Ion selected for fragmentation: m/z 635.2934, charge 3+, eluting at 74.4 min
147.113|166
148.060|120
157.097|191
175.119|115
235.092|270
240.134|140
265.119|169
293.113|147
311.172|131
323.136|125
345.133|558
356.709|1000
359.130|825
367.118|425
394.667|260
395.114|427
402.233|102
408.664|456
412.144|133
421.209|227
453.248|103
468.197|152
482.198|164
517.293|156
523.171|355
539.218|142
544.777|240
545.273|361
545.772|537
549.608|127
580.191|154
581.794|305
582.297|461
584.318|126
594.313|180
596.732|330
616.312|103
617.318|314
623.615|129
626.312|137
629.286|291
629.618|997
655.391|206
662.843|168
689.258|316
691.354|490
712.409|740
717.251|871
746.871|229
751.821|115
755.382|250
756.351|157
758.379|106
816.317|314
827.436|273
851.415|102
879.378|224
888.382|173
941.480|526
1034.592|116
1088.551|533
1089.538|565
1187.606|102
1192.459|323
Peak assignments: 147.113 = y1 +K; 402.233 = y4 +PTG; 655.391 = y6 +PR; 712.409 = y7 +G; 356.709 = y7^2; 827.436 = y8 +D; 941.480 = y9 +N; 1088.551 = y10 +F; 544.777 = y10^2; 1187.606 = y11 +V; 594.313 = y11^2; 662.843 = y12^2 +H; 691.354 = y13^2 +G; 755.382 = y14^2 +Q; 549.608 = y15^3 +H; 395.114 = b4; 523.171 = b5 +Q; 580.191 = b6 +G; 717.251 = b7 +H; 359.130 = b7^2; 816.317 = b8 +V; 408.664 = b8^2; 482.198 = b9^2 +F; 539.218 = b10^2 +N; 1192.459 = b11 +D; 596.732 = b11^2; 751.821 = b14^2 +GPR; 879.378 = b17^2 +PTG; 746.871 = y14-NH3^2; 367.118 = a4; 689.258 = a7; 629.286 = p-H2O^3; 629.618 = p-NH3^3
Rank 1: C[+39.9949]GGHQGHVFNDGPRPTGK, 70%

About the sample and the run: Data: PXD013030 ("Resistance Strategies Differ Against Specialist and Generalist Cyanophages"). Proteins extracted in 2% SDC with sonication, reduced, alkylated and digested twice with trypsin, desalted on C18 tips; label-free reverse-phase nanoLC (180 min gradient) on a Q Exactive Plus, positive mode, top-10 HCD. Conditions of this sample: organism: Synechococcus; treatment: cyanophage infection. The sample was digested using trypsin. Fragmentation type: HCD.